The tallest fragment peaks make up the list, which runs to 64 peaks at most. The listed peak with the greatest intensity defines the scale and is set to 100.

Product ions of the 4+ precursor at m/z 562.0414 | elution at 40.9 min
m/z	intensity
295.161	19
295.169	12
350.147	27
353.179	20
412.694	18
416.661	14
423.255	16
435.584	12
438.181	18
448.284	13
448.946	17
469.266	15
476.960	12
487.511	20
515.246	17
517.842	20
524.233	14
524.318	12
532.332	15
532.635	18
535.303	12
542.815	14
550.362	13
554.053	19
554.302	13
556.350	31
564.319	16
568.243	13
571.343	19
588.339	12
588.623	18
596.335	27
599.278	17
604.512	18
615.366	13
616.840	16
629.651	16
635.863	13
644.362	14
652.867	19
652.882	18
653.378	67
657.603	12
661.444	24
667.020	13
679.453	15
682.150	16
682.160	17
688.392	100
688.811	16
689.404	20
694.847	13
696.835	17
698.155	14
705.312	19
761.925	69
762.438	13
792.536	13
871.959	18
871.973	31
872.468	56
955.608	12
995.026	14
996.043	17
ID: GSLGGMGYFAYWYLKKKYI, 0.99
PTMs: none
Precursor mass error: -3.4 ppm
Explained intensity: 32%
Bond coverage: 10 of 18
Organism: Mus musculus
Neutral mass: 2244.136 Da
Assigned peaks: 295.169 is y2; 423.255 is y3; 679.453 is y5; 792.536 is y6; 955.608 is y7; 571.343 is y8++; 652.867 is y9++; 435.584 is y9+++; 688.392 is y10++; 761.925 is y11++; 871.973 is y13++; 644.362 is y9-NH3++; 705.312 is b8-H2O; 872.468 is y13++ 13C

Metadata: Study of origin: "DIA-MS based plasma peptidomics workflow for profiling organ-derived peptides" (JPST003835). Sample origin: Mus musculus. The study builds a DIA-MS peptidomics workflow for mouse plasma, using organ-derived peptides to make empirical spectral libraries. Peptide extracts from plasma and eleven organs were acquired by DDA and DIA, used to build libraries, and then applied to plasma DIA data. The sample: material: cerebellum; extract: endogenous peptide extract. No protease step here; the peptides were measured undigested. Source instrument: timsTOF HT.